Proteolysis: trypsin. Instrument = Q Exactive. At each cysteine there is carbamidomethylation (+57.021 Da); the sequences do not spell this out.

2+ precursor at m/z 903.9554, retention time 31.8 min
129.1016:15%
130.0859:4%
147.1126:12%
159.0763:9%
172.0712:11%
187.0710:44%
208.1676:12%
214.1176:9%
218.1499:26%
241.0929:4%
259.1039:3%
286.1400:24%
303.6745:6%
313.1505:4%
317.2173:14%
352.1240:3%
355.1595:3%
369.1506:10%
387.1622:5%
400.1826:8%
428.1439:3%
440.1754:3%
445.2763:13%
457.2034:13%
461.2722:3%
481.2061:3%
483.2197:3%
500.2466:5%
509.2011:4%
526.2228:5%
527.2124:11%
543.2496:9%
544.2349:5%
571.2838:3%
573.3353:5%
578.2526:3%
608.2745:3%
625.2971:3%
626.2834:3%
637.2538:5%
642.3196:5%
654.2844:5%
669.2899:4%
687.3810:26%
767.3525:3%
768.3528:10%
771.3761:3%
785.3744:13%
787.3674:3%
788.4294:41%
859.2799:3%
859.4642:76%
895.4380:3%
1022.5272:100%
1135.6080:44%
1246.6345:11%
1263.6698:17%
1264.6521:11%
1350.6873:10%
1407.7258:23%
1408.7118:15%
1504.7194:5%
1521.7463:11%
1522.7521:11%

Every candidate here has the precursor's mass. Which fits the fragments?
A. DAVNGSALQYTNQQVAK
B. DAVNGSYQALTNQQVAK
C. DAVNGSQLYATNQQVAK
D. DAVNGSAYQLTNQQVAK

It is C, DAVNGSQLYATNQQVAK. Series b and y, matched ions: 16 for A, 16 for B, 19 for C and 16 for D.

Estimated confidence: 99%
Labelled peaks: 129.1016 y1-18; 130.0859 y1-17; 147.1126 y1; 159.0763 a2; 172.0712 int. NG; 187.0710 b2; 214.1176 int. VN; 218.1499 y2; 241.0929 int. NGS-18; 259.1039 int. NGS; 286.1400 b3; 317.2173 y3; 387.1622 int. NGSQ; 400.1826 b4; 440.1754 b5-17; 445.2763 y4; 457.2034 b5; 526.2228 b6-18; 527.2124 b6-17; 544.2349 b6; 573.3353 y5; 654.2844 b7-18; 687.3810 y6; 768.3528 b8-17; 785.3744 b8; 788.4294 y7; 859.4642 y8; 895.4380 precursor-17^2; 1022.5272 y9; 1135.6080 y10; 1246.6345 y11-17; 1263.6698 y11; 1350.6873 y12; 1407.7258 y13